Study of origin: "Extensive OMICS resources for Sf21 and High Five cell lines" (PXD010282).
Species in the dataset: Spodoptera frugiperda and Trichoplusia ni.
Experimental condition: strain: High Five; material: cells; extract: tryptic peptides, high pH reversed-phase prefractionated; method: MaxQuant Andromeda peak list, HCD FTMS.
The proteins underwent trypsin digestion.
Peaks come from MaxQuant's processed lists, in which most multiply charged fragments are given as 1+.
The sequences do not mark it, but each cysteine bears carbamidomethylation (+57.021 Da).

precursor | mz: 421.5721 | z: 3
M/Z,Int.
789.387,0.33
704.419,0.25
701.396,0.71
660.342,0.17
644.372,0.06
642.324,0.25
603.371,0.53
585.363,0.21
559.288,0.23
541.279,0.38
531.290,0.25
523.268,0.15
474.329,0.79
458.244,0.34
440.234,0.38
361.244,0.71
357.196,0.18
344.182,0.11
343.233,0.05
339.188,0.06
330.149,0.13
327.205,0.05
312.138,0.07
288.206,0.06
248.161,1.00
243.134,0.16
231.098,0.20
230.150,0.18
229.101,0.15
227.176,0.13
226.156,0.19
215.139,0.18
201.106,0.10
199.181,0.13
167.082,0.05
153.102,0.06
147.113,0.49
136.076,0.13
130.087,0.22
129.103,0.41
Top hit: KPMTTTELLTK (confidence 99%)
Molecular formula: C55H99N13O18S
Bond coverage: 9 of 10
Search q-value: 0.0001
Observed mass: 1261.694 Da
Peak annotations: 129.103 -> y1-H2O, 130.087 -> y1-NH3, 147.113 -> y1, 199.181 -> internal LL-CO, 201.106 -> internal PM-CO, 215.139 -> internal LT, 226.156 -> b2, 227.176 -> internal LL, 229.101 -> internal PM, 230.150 -> y2-H2O, 231.098 -> internal TE, 243.134 -> internal EL, 248.161 -> y2, 312.138 -> internal PMT-H2O, 330.149 -> internal PMT, 339.188 -> b3-H2O, 343.233 -> y3-H2O, 344.182 -> internal TEL, 357.196 -> b3, 361.244 -> y3, 440.234 -> b4-H2O, 458.244 -> b4, 474.329 -> y4, 541.279 -> b5-H2O, 559.288 -> b5, 585.363 -> y5-H2O, 603.371 -> y5, 642.324 -> b6-H2O, 660.342 -> b6, 704.419 -> y6, 789.387 -> b7